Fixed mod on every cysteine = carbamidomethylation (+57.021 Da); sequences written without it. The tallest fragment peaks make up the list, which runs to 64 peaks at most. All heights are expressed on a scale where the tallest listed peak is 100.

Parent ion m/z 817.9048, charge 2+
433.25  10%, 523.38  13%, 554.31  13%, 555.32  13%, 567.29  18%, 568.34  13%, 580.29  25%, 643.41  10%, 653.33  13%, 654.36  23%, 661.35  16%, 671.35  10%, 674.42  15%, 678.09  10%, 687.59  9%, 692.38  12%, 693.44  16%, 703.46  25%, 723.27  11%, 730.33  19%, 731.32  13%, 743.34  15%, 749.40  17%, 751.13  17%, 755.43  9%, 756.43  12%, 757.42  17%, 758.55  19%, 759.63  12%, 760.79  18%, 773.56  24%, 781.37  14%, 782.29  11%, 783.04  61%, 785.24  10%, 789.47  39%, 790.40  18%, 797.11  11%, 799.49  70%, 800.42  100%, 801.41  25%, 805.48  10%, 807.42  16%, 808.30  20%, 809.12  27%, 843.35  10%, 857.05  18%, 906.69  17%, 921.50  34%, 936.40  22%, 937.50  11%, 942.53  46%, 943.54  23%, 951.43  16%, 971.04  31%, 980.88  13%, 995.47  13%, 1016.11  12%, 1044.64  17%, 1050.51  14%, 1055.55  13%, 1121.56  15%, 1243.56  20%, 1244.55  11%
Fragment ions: 523.38 -> y4, 567.29 -> b6-H2O, 580.29 -> y5, 654.36 -> y12²⁺, 693.44 -> y6, 809.12 -> precursor-H2O²⁺, 942.53 -> b9, 943.54 -> b9 13C, 951.43 -> y8, 1050.51 -> y9, 1055.55 -> b10, 1121.56 -> y10
Best candidate: VEVSVAVEELGTCSR
Confidence: almost certain, 99%
Elemental formula: C67H115N19O26S
Calculated monoisotopic mass: 1633.7981 Da
Mass error: -1.9 ppm
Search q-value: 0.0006
Source protein: peptidylprolyl isomerase (CHLRE_01g001750v5, A8JD56)
Protein's organism: Chlamydomonas reinhardtii
Measured neutral mass: 1633.795 Da
Order taken from the database: V1-V3, S4-V5, T12-R15

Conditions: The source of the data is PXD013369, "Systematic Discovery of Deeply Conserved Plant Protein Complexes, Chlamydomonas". organism=Chlamydomonas reinhardtii. Recorded for this sample: run type: fraction series; material: whole cells; fraction: 50. Proteins were proteolysed with trypsin. Tandem mass spectra were obtained by CID. Fragments were measured at unit resolution, so match them within 0.5 m/z.